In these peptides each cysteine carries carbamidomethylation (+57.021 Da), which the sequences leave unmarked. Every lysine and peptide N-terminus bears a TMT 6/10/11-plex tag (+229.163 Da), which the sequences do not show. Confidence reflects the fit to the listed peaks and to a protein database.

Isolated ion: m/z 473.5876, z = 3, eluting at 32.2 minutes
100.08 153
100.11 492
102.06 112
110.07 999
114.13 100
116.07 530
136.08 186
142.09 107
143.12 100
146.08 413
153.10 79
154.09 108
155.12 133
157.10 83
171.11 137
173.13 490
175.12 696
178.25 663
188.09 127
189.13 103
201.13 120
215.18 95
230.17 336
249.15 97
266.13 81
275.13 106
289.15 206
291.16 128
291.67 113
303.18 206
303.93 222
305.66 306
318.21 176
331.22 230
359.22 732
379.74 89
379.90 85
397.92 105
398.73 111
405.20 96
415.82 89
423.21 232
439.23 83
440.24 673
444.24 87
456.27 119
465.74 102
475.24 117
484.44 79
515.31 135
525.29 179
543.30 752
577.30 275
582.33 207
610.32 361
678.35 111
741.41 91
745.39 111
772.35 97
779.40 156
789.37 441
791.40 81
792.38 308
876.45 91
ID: EPSPTTHHQR (confident)
Theoretical neutral mass: 1417.7265 Da | Precursor mass error: +10.2 ppm | Backbone bonds with an ion: 9 of 9 | Observed mass: 1417.741 Da
Assignments:
110.07  imm. H
543.30  b3+
359.22  b1+
175.12  y1+
440.24  y3+
230.17  cleaved tag
577.30  y4+
423.21  y3-NH3+
331.22  a1+
289.15  y4++
303.18  y2+
525.29  b3-H2O+
779.40  y6+
515.31  a3+
456.27  b2+
102.06  imm. E
678.35  y5+
275.13  HH internal
876.45  y7+
741.41  b5+
266.13  HQ internal

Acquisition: In terms of species, the sample is from Desulfitobacterium hafniense DCB-2. The sample: strain: DCB-2; material: cells; extract: OFF-Gel peptide fraction; fraction: 10. Proteins were subjected to digestion with trypsin. Precursors were fragmented using HCD; instrument: Orbitrap Fusion Lumos.